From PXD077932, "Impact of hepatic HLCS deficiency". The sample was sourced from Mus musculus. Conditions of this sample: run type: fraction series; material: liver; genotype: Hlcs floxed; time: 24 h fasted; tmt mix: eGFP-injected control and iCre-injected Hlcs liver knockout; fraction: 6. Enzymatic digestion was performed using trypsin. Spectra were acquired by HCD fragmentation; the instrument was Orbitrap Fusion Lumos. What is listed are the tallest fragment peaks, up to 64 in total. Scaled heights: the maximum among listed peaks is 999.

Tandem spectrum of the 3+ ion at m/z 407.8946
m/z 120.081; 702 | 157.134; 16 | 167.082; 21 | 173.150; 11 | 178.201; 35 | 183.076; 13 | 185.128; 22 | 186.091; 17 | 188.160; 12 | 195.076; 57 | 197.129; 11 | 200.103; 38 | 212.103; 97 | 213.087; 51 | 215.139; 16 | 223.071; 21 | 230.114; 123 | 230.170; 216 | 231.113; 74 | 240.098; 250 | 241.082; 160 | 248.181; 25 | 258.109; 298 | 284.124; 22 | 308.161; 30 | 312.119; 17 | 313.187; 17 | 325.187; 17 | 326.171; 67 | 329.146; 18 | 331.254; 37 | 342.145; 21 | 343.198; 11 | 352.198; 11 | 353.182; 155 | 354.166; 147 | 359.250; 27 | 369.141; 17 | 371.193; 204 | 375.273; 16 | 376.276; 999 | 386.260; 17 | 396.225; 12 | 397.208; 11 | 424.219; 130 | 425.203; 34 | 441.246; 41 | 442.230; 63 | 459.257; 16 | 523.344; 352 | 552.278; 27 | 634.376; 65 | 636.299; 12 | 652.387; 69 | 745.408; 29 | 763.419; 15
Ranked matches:
* QEIAQEFK(tmt) 0.99
Modifications: a TMT 6/10/11-plex tag on K8
Chemical formula: C52[13C]4H89N12[15N]O17
Monoisotopic mass: 1220.6604 Da
Precursor mass error: +1.3 ppm
Backbone bonds with an ion: 6 of 7
Organism: Mus musculus
Precursor neutral mass: 1220.662 Da
Order taken from the database: Q1-E2
Interpreted peaks: 120.081: imm. F, 157.134: internal IA-CO, 185.128: internal IA, 200.103: internal AQ, 230.114: a2, 230.170: whole tag, 240.098: b2-H2O, 241.082: b2-NH3, 258.109: b2, 313.187: internal IAQ, 329.146: internal AQE, 343.198: a3, 353.182: b3-H2O, 354.166: b3-NH3, 359.250: y1-NH3, 371.193: b3, 376.276: y1, 424.219: b4-H2O, 425.203: b4-NH3, 442.230: b4, 523.344: y2, 552.278: b5-H2O, 634.376: y3-H2O, 652.387: y3, 763.419: y4-NH3